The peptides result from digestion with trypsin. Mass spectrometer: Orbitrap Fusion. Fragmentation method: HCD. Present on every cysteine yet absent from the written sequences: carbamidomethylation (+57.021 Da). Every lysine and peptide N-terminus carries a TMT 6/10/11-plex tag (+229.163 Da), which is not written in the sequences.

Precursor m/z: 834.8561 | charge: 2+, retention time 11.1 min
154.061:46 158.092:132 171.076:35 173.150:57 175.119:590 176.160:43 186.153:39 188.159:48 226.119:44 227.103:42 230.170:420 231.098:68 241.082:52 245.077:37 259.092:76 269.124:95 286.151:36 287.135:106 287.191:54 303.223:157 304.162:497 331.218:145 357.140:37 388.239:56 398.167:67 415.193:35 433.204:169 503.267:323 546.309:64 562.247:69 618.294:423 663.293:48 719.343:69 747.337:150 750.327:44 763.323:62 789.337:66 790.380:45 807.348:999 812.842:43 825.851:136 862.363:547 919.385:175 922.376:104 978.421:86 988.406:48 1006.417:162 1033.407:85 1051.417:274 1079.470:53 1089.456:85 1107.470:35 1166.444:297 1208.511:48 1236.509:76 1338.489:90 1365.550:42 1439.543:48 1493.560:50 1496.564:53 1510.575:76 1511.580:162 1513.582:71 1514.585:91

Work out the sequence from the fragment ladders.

For precursor m/z 834.8561 and charge 2+: neutral mass 1667.698 Da.

y series | from C-terminus | start H2O + H+ (19.018):
y1 175.119: +156.101 = R
y2 304.162: +129.043 = E
y3 433.204: +129.042 = E
y4 562.247: +129.043 = E
y5 663.293: +101.046 = T
y6 750.327: +87.034 = S
y7 807.348: +57.021 = G
y8 922.376: +115.028 = D
y9 1051.417: +129.041 = E
y10 1166.444: +115.027 = D
y12 1338.489: +172.045 = a gap (could be D + G, in either order)
From the last y ion to the intact peptide (MH+): 330.22 = T with the terminal +229.16

We read the b series from the N-terminus, starting from a proton (1.007):
b1 331.218: +330.211 = T with the terminal +229.16
b2 388.239: +57.021 = G
b3 503.267: +115.028 = D
b4 618.294: +115.027 = D
b5 747.337: +129.043 = E
b6 862.363: +115.026 = D
b7 919.385: +57.022 = G
b8 1006.417: +87.032 = S
b9 1107.470: +101.053 = T
b10 1236.509: +129.039 = E
b11 1365.550: +129.041 = E
Subtract the last b ion from the whole peptide (MH+, less water): 285.14 = a gap (could be E + R, or V + W, in either order)

The assignment is TGDDEDGSTEEER, and calculation gives its mass as 1667.696 Da.

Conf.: secure
Annotation: 158.092 [y1-NH3] | 175.119 [y1] | 230.170 [cleaved tag] | 231.098 [internal TE] | 241.082 [internal EE-H2O] | 245.077 [internal DE] | 259.092 [internal EE] | 286.151 [y2-H2O] | 287.135 [y2-NH3] | 303.223 [a1] | 304.162 [y2] | 331.218 [b1] | 388.239 [b2] | 415.193 [y3-H2O] | 433.204 [y3] | 503.267 [b3] | 562.247 [y4] | 618.294 [b4] | 663.293 [y5] | 719.343 [a5] | 747.337 [b5] | 750.327 [y6] | 789.337 [y7-H2O] | 807.348 [y7] | 825.851 [prec-H2O²⁺] | 862.363 [b6] | 919.385 [b7] | 922.376 [y8] | 978.421 [a8] | 988.406 [b8-H2O] | 1006.417 [b8] | 1033.407 [y9-H2O] | 1051.417 [y9] | 1079.470 [a9] | 1089.456 [b9-H2O] | 1107.470 [b9] | 1166.444 [y10] | 1208.511 [a10] | 1236.509 [b10] | 1338.489 [y12] | 1365.550 [b11]